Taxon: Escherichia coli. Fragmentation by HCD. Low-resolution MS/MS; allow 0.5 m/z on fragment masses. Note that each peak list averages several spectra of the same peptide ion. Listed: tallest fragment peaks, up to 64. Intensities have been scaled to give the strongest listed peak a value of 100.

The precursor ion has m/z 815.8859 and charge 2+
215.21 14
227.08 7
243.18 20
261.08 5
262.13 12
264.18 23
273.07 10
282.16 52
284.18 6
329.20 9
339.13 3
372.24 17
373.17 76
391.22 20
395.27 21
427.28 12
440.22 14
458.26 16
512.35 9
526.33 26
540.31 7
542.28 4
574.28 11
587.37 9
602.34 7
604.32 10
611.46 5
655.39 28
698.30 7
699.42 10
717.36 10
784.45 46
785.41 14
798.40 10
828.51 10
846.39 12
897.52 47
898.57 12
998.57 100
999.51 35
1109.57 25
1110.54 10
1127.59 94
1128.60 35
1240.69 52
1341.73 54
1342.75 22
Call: EC(+57.02)TLETLEEML(+6.02)EK
Estimated confidence: 99%
Modified residues: carbamidomethylation on C2 and a heavy SILAC label on L11 | Explained intensity: 69% | Bonds covered: 9 of 12 | From protein: DNA-binding protein H-NS (hns, P0ACF8) | Residues: 20-32 | Stretches of unproven order: E1-C2, L11-K13
Identified fragments: 262.13 is a2, 273.07 is b2-NH3, 373.17 is b3-H2O, 391.22 is b3, 395.27 is y3, 526.33 is y4, 655.39 is y5, 784.45 is y6, 785.41 is y6 13C, 897.52 is y7, 898.57 is y7 13C, 998.57 is y8, 999.51 is y8 13C, 1109.57 is y9-H2O, 1127.59 is y9, 1128.60 is y9 13C, 1240.69 is y10, 1341.73 is y11, 1342.75 is y11 13C